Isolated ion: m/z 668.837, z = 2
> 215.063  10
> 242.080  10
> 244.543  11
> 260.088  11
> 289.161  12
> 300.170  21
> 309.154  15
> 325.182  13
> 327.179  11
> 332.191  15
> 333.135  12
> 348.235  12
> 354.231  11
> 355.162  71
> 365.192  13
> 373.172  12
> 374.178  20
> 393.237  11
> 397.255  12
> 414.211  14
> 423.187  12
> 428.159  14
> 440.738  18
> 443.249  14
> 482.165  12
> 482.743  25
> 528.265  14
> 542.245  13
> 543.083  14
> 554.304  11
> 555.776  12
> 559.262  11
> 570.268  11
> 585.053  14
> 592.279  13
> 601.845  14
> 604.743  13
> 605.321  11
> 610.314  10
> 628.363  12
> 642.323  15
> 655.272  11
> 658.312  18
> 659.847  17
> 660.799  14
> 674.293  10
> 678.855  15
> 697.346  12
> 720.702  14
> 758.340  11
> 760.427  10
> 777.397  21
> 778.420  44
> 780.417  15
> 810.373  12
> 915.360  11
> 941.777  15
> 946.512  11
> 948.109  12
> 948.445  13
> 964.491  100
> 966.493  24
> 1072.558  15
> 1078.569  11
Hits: no confident match
Neutral mass: 1335.659 Da

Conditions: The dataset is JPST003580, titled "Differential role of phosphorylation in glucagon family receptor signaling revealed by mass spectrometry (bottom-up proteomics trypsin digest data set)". Taxon: Homo sapiens. Sample details: strain: FreeStyle 293-F; material: cells; treatment: glucagon (1-29); dose: 1 µM; time: 10 min. The sample was digested using trypsin.